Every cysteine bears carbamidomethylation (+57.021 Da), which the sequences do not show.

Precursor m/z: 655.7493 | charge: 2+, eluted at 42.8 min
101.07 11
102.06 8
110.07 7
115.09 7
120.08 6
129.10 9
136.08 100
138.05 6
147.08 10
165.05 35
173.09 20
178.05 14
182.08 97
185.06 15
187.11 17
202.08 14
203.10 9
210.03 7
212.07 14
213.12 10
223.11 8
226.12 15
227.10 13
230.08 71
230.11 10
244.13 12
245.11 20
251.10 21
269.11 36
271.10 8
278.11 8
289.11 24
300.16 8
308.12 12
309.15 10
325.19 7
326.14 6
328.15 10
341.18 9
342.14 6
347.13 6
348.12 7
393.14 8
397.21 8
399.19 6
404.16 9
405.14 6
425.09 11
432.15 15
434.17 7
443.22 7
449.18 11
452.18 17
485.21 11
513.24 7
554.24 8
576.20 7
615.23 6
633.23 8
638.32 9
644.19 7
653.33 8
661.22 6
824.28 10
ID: DNYGGGNYGSGSY [highly likely]
PTMs: none; Calculated monoisotopic mass: 1309.4847 Da; Mass error: -0.5 ppm; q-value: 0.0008; Source protein: Heterogeneous nuclear ribonucleoproteins A2/B1 (Hnrnpa2b1, O88569); Location: 288-300; Protein's organism: Mus musculus; Measured neutral mass: 1309.484 Da; Residues whose order the peaks leave open: D1-N2, G4-S10
Annotation: imm Y = 136.08, y1 = 182.08, b2 = 230.08, y2 = 269.11, internal-GSGS = 289.11, y2-H2O = 251.10, y5-H2O = 452.18, b4-H2O = 432.15, a2 = 202.08, b2-H2O = 212.07, y3-H2O = 308.12, b8-NH3 = 824.28, internal-NY = 278.11, b3 = 393.14, b7-NH3 = 661.22, y6-H2O = 615.23, y3 = 326.14

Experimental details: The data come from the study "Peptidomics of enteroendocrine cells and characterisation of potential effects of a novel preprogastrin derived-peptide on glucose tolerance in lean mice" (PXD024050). Origin (species): Mus musculus. No protease digestion was performed before the peptides were measured. Measurements were performed with Q Exactive as the instrument.